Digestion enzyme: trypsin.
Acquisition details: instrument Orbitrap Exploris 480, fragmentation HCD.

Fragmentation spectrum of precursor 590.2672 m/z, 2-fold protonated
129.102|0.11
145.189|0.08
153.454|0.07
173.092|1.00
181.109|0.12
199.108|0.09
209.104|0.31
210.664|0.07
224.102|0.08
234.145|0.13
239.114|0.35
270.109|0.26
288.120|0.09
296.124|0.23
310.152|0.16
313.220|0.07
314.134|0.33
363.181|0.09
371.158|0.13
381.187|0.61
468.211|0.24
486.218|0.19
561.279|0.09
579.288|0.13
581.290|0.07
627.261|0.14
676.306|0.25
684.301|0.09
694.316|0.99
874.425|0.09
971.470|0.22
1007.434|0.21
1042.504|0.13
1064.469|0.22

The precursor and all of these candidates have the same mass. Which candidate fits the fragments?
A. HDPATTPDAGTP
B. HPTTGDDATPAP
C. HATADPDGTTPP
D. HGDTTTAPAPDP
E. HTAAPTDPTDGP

Option E, HTAAPTDPTDGP. Compare the matched b and y ions: 1 for A, 1 for B, 4 for C, 2 for D and 10 for E.

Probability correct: 99%
What each peak is: 173.092 (y2), 288.120 (y3), 486.218 (y5), 239.114 (b2), 310.152 (b3), 381.187 (b4), 579.288 (b6), 694.316 (b7), 1007.434 (b10), 1064.469 (b11), 270.109 (y3-H2O), 371.158 (y4-H2O), 468.211 (y5-H2O), 363.181 (b4-H2O), 561.279 (b6-H2O), 676.306 (b7-H2O), 199.108 (int. PT), 296.124 (int. PTD-H2O), 314.134 (int. PTD), 627.261 (int. PTDPTD)